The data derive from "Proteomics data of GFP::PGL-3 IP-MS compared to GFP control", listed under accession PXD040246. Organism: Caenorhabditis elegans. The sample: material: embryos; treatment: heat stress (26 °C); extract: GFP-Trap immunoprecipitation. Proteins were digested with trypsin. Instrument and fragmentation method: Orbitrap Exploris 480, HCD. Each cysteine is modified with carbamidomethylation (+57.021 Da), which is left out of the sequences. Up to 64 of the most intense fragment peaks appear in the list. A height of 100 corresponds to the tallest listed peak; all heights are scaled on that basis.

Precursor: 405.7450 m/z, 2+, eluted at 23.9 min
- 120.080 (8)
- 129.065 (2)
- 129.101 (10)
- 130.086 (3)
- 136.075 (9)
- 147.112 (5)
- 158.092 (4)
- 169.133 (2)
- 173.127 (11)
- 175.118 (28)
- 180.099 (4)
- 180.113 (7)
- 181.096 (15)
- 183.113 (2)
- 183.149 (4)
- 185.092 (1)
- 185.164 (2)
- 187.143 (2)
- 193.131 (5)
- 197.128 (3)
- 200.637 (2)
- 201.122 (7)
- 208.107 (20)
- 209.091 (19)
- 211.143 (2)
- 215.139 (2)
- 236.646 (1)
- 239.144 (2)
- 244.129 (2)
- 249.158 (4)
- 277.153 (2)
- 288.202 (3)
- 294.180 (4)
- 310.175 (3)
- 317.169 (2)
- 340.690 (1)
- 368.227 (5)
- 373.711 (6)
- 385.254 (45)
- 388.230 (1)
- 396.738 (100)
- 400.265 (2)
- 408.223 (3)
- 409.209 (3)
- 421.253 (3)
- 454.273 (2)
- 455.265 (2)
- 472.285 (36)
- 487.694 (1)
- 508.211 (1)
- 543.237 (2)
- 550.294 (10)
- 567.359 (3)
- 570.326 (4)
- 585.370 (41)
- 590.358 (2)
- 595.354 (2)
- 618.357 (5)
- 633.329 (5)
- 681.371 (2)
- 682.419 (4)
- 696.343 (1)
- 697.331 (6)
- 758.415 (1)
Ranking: {"QPLSPLR": "99%"}
Modifications: none; Calculated mass: 809.4759 Da; Precursor error: -0.6 ppm; Backbone bonds with an ion: 6 of 6; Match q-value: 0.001; Protein match: Kinetochore-associated protein rod-1 (rod-1, Q20849); Measured neutral mass: 809.475 Da
Matched peaks:
396.738 → p-H2O++
385.254 → y3
585.370 → y5
472.285 → y4
175.118 → y1
208.107 → b2-H2O
209.091 → b2-NH3
173.127 → int(LS-CO)
201.122 → int(LS)
618.357 → b6-H2O
368.227 → y3-NH3
682.419 → y6
183.149 → int(PL-CO)
158.092 → y1-NH3
567.359 → y5-H2O
408.223 → b4-H2O
288.202 → y2
409.209 → b4-NH3
211.143 → int(PL)
183.113 → int(LS-H2O)
454.273 → y4-H2O
185.092 → int(SP)
236.646 → y4++